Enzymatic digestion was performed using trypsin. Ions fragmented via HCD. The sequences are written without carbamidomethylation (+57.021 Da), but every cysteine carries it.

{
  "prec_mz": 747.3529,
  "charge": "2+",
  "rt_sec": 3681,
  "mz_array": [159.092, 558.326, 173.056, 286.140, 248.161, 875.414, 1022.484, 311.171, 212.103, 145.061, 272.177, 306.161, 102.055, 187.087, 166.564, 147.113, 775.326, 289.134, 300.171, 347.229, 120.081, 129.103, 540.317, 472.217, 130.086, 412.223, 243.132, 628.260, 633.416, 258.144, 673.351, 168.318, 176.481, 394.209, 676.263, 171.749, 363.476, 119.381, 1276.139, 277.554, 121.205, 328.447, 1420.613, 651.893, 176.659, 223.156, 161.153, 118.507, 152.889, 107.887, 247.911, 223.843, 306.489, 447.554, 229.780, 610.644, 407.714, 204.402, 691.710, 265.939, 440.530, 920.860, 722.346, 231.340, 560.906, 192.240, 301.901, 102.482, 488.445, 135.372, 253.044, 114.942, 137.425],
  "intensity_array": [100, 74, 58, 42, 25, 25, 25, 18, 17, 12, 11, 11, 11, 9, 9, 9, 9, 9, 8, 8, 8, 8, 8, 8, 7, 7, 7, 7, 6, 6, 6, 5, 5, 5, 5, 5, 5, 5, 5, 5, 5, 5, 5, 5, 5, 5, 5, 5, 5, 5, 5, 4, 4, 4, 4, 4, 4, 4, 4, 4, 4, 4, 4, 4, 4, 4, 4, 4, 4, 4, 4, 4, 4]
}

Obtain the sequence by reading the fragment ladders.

The precursor is at m/z 747.3529, its charge is 2+, and its neutral mass is 1492.691 Da.

y series, C-terminal residue first, counted from water plus a proton (19.018):
y1 147.113: +128.095 = K
y2 248.161: +101.048 = T
y3 347.229: +99.068 = V
y5 558.326: +211.097 = a gap that may be N + P (this step gives no order)
y6 673.351: +115.025 = D
y8 875.414: +202.063 = a gap that may be A + M, or D + S (this step gives no order)
y9 1022.484: +147.070 = F
Interval from the last y ion to the full peptide (MH+): 471.21 = residues left unassigned

b-ion series, N-terminus onward, starting at 1.007 (a proton):
b ion 173.056: +172.049 = a gap that may be D + G (this step gives no order)
b ion 286.140: +113.084 = L/I
b ion 472.217: +186.077 = W

What the steps support is (172.049 Da)LWF(202.063 Da)D(211.097 Da)VTK; they leave the rest open. Mass does not tell L from I, so L stands for either.

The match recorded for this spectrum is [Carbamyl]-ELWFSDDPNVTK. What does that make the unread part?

[Carbamyl]-E weighs 172.048, for the gap of 172.049.
SD weighs 202.059, for the gap of 202.063.
PN weighs 211.096, for the gap of 211.097.
The whole peptide comes to 1492.683 Da, against 1492.691 measured.

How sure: high
Peaks accounted for:
159.092 → immonium W
558.326 → y5
173.056 → b1
286.140 → b2
248.161 → y2
875.414 → y8
1022.484 → y9
311.171 → internal-PNV
212.103 → internal-PN
145.061 → a1
272.177 → internal-LW-CO
102.055 → immonium E
147.113 → y1
300.171 → internal-LW
347.229 → y3
120.081 → immonium F
129.103 → y1-H2O
540.317 → y5-H2O
472.217 → b3
130.086 → y1-NH3
412.223 → internal-PNVT
258.144 → a2
673.351 → y6